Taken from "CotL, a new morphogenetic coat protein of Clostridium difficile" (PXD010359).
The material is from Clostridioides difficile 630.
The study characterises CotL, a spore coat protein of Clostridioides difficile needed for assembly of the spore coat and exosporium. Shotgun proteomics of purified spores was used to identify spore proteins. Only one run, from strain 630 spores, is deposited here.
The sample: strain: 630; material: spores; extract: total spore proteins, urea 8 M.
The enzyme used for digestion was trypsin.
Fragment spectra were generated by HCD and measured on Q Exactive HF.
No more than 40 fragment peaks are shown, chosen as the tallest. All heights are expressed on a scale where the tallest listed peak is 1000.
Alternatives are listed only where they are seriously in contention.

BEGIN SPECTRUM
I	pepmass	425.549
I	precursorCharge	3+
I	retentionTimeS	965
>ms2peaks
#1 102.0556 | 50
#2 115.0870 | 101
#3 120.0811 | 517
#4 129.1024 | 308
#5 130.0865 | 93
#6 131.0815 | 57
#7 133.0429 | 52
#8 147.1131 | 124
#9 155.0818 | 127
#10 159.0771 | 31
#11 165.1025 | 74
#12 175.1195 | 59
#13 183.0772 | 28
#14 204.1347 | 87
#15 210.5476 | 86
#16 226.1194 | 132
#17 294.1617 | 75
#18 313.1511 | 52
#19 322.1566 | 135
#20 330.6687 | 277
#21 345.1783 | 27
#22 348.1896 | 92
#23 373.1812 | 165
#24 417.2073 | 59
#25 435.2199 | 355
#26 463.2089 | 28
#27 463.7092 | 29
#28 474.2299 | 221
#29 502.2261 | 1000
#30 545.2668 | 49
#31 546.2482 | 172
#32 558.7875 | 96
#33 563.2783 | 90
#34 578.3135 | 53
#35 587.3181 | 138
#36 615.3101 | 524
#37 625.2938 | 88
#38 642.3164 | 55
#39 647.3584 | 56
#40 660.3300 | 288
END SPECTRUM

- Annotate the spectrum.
  y1 +K: 147.11
y2 +G: 204.13
y4 +GS: 348.19
y5 +S: 435.22
y6 +Q: 563.28
y7 +P: 660.33
y7 2+: 330.67
b3 +TRD: 373.18
b4 +E: 502.23
b5 +I: 615.31
y1-H2O: 129.10
y1-NH3: 130.09
y5-H2O: 417.21
y6-H2O: 545.27
y6-NH3: 546.25
y7-H2O: 642.32
y7-NH3 2+: 322.16
a4: 474.23
a5: 587.32
int. PQ: 226.12
int. PQS: 313.15
imm(E): 102.06

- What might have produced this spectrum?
  TRDEIPQSGSGK
Conf.: secure
Other possibilities: none found

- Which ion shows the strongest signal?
  The peak at m/z 502.2261 belongs to b4, i.e. the first 4 residues (TRDE), charge 1+.

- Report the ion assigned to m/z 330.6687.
  At m/z 330.6687: y7 2+, corresponding to the last 7 residues (PQSGSGK), charge 2+.